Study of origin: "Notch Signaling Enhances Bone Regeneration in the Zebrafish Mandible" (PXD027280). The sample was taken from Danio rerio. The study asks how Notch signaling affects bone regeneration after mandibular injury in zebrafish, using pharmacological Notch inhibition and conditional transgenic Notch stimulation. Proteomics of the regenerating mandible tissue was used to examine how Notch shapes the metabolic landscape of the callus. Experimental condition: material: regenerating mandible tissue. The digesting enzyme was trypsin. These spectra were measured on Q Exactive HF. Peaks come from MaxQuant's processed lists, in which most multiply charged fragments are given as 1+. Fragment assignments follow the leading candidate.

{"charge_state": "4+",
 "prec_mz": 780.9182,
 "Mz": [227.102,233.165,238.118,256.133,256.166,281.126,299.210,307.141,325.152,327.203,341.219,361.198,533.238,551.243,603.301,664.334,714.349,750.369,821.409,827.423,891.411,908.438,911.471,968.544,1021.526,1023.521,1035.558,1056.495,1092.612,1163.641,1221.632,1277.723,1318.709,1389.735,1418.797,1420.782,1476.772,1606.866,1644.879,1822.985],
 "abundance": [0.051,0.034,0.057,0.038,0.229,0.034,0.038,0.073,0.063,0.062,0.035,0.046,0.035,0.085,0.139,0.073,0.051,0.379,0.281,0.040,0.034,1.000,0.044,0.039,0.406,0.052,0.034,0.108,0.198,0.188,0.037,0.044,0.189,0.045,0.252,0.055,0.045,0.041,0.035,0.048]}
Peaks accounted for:
227.10: int PE
256.17: b3
299.21: a4
327.20: b4
361.20: y2
603.30: y4
750.37: y5
821.41: y6
891.41: y7-17
908.44: y7
1021.53: y8
1221.63: y10
1418.80: b15
1476.77: y13
1644.88: b17
Interpretation: AALAGGTTIIVDHVVPEPGTSLISAFNQWR - 90%
Modified residues: none; Formula: C141H222N38O42; Bond coverage: 11 of 29; Measured neutral mass: 3119.644 Da; Residues whose order the peaks leave open: A1-L3, G5-V15, P16-E17, P18-T20, S21-L22, N27-Q28, W29-R30